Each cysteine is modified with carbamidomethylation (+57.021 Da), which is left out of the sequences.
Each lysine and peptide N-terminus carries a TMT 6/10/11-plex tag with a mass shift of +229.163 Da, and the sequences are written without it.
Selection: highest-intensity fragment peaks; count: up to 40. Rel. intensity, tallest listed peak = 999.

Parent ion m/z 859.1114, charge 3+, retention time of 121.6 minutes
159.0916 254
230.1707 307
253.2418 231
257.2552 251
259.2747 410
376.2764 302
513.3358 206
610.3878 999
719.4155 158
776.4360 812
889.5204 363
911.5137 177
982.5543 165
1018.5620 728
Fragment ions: 376.2764 y1 | 513.3358 y2 | 610.3878 y3 | 911.5137 y6 | 982.5543 y7 | 719.4155 b5 | 776.4360 b6 | 889.5204 b7 | 1018.5620 b8 | 159.0916 imm. W | 230.1707 intact tag
What it could be:
  SITTSGIECQTWAATEPHK	near certain, 99%
Mods: only the fixed ones
Precursor error: -1.2 ppm
Cleavages seen: 9 of 18
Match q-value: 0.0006

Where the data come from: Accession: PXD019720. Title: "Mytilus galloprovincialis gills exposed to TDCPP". Taxon: Mytilus galloprovincialis. The digest was prepared with trypsin. For these measurements the instrument was LTQ Orbitrap Elite.